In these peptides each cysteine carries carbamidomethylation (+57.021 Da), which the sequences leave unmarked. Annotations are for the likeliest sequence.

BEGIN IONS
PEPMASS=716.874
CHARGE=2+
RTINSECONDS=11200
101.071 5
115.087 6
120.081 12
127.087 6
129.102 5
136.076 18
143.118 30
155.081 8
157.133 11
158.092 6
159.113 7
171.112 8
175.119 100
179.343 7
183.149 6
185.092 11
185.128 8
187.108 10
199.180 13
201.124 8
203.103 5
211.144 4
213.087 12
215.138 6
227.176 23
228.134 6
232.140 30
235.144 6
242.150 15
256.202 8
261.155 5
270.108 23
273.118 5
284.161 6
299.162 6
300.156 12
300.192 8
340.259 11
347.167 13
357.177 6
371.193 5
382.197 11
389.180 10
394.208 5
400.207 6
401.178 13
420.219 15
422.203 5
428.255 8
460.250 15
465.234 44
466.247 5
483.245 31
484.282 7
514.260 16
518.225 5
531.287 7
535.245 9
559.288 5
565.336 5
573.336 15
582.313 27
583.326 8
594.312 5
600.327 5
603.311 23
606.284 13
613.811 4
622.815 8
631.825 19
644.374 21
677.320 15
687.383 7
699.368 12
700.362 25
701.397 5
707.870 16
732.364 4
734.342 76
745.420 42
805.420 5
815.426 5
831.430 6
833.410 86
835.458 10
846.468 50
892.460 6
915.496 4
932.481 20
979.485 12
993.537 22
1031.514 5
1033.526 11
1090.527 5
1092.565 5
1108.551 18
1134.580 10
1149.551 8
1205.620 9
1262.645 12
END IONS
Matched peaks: imm(F) 120.081, a2 143.118, y1-NH3 158.092, b2 171.112, y1 175.119, b3 228.134, y2 232.140, internal GPD 270.108, y3 347.167, b5-H2O 422.203, y4 460.250, y5 573.336, y11-H2O++ 594.312, y11++ 603.311, y12-H2O++ 622.815, y12++ 631.825, y6 644.374, precursor-H2O++ 707.870, y7 745.420, y8 846.468, y9 993.537, y10 1108.551, y11 1205.620, y12 1262.645
Sequence: GLGPDFTTALLN(deam)GR, probability 0.99
PTMs: deamidation on N12; Observed mass: 1431.733 Da

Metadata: The digest was prepared with trypsin. Spectra were acquired by HCD fragmentation; the instrument was Q Exactive.